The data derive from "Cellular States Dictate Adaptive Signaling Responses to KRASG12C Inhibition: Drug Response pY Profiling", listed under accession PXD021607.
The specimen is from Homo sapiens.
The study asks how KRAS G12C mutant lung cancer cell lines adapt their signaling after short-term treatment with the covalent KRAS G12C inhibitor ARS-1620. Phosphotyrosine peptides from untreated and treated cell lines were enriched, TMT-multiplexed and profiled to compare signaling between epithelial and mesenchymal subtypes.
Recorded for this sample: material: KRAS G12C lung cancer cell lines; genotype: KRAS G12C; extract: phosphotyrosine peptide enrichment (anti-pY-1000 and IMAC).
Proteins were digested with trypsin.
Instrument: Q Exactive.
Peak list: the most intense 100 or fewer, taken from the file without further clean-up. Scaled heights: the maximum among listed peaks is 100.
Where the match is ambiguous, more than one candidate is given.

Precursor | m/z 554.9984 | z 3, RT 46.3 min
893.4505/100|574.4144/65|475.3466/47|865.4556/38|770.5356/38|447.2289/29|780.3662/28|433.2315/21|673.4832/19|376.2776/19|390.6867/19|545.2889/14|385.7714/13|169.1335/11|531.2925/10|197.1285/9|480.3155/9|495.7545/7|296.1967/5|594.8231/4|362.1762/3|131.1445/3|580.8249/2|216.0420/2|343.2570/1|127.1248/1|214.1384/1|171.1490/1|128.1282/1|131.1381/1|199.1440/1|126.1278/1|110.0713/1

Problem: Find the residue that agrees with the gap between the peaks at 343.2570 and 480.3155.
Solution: It works out to 137.0585, which fits histidine (H) (residue mass 137.0589).

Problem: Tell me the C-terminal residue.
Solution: That is lysine (K).

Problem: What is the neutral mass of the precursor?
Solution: (m/z − 1.00728) × 3 = 1661.973 Da.

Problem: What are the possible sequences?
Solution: [TMT6plex]-LHY[Phospho]GLPVVVK[TMT6plex]
Chance of being right: 99%

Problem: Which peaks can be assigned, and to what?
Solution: 893.4505 (b5), 574.4144 (y3), 475.3466 (y2), 865.4556 (a5), 770.5356 (y5), 447.2289 (b5^2), 780.3662 (b4), 673.4832 (y4), 376.2776 (y1), 390.6867 (b4^2), 545.2889 (b7^2), 385.7714 (y5^2), 169.1335 (PV-CO internal), 197.1285 (PV internal), 480.3155 (b2), 495.7545 (b6^2), 296.1967 (PVV internal), 594.8231 (b8^2), 362.1762 (b3^2), 131.1445 (reporter ion), 216.0420 (immonium Y(ph)), 343.2570 (b1), 127.1248 (reporter ion), 171.1490 (VV-CO internal), 128.1282 (reporter ion), 131.1381 (reporter ion), 199.1440 (VV internal), 126.1278 (reporter ion), 110.0713 (immonium H)

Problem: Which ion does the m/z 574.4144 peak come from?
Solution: What appears at m/z 574.4144 is y3, namely the last 3 residues (VVK), charge 1+.